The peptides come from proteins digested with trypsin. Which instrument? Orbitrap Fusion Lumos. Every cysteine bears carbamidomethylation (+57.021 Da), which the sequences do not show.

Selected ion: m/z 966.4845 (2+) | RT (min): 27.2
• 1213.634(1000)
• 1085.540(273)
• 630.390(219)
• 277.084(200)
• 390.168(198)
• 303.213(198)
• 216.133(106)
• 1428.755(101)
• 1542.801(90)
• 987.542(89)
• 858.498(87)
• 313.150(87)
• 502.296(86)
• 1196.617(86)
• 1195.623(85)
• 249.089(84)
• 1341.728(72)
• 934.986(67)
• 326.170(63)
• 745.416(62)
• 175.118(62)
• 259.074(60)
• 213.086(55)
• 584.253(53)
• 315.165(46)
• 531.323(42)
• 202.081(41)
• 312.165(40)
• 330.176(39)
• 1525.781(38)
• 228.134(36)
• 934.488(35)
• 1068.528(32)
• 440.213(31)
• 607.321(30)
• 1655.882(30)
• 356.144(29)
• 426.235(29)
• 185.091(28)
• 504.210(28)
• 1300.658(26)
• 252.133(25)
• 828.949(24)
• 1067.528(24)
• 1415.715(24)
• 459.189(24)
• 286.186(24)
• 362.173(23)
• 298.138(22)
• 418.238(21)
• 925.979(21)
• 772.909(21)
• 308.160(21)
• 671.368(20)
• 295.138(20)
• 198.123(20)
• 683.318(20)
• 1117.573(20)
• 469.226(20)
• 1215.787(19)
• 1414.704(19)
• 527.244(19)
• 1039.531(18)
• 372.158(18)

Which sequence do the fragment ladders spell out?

Precursor neutral mass is 1930.954 Da (m/z 966.4845, charge state 2+).

In the y series, reading runs from the C-terminus and begins at water plus a proton (19.018):
y2 303.213: +284.195 = a mass that would fit K + R
y3 418.238: +115.025 = D
y4 531.323: +113.085 = L/I
y5 630.390: +99.067 = V
y6 745.416: +115.026 = D
y7 858.498: +113.082 = L/I
y8 987.542: +129.044 = E
y10 1213.634: +226.092 = a mass that would fit E + P
y11 1341.728: +128.094 = K
y12 1428.755: +87.027 = S
y13 1542.801: +114.046 = N
y14 1655.882: +113.081 = L/I
Last y ion to MH+: 276.08 = a mass that would fit E + M(+15.99)

From a start of one proton (1.007), the b ions read from the N-terminal end:
b2 277.084: +276.077 = a mass that would fit E + M(+15.99)
b3 390.168: +113.084 = L/I
b4 504.210: +114.042 = N

The steps fix <276.077>LNSK<226.092>ELDVLD<284.195>, where a mass stands for residues that they leave open. Each L may be isoleucine.

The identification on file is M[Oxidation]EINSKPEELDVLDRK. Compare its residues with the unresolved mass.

276.077: M[Oxidation]E, 276.078 by calculation
226.092: PE, 226.095 by calculation
284.195: RK, 284.196 by calculation
The peptide's calculated mass is 1930.967 Da.

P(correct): 99%
Fragment ions:
m/z 198.12: int(SK-H2O)
m/z 202.08: int(NS)
m/z 213.09: b2-CH4SO
m/z 216.13: int(SK)
m/z 228.13: int(IN)
m/z 249.09: a2
m/z 259.07: b2-H2O
m/z 277.08: b2
m/z 286.19: y2-NH3
m/z 303.21: y2
m/z 312.17: int(NSK-H2O)
m/z 315.17: int(INS)
m/z 326.17: b3-CH4SO
m/z 330.18: int(NSK)
m/z 356.14: int(PEE)
m/z 362.17: a3
m/z 372.16: b3-H2O
m/z 390.17: b3
m/z 418.24: y3
m/z 440.21: b4-CH4SO
m/z 469.23: int(PEEL)
m/z 504.21: b4
m/z 527.24: b5-CH4SO
m/z 531.32: y4
m/z 584.25: int(PEELD)
m/z 607.32: y10(2+)
m/z 630.39: y5
m/z 671.37: y11(2+)
m/z 683.32: int(PEELDV)
m/z 745.42: y6
m/z 858.50: y7
m/z 934.49: parent-CH4SO(2+)
m/z 934.99: parent-CH4SO(2+) 13C
m/z 987.54: y8
m/z 1195.62: y10-H2O
m/z 1196.62: y10-NH3
m/z 1213.63: y10
m/z 1341.73: y11
m/z 1428.76: y12
m/z 1525.78: y13-NH3
m/z 1542.80: y13
m/z 1655.88: y14